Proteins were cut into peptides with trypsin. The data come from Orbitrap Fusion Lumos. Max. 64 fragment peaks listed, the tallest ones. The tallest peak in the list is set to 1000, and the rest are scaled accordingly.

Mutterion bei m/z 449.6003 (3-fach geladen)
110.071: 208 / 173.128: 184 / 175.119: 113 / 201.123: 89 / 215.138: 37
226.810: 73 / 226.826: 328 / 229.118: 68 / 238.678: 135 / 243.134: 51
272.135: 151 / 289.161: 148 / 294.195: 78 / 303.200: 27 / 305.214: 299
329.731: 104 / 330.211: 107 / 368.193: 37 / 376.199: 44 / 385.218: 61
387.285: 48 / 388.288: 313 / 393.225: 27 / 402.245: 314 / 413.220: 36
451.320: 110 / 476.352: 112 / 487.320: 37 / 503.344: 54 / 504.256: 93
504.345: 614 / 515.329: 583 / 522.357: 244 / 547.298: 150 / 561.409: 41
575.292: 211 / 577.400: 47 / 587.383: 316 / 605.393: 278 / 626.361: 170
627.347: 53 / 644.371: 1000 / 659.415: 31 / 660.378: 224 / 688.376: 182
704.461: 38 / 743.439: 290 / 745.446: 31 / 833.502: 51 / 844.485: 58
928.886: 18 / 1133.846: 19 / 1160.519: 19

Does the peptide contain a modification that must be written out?
Yes. Mods: a TMTpro tag on K9.

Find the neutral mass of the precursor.
1345.779 Da, found by subtracting 1.00728 from the m/z and multiplying the difference by 3.

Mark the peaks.
451.320 is y1 | 522.357 is y2 | 659.415 is y3 | 330.211 is y3 2+ | 504.256 is b4 | 575.292 is b5 | 688.376 is b6 | 413.220 is b7 2+ | 504.345 is y2-H2O | 547.298 is a5 | 660.378 is a6 | 110.071 is immonium H | 305.214 is intact tag

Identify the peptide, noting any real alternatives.
  RFAEAIHAK[TMTpro] (prob. 99%)

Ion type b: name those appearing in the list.
b4, b5, b6 and b7.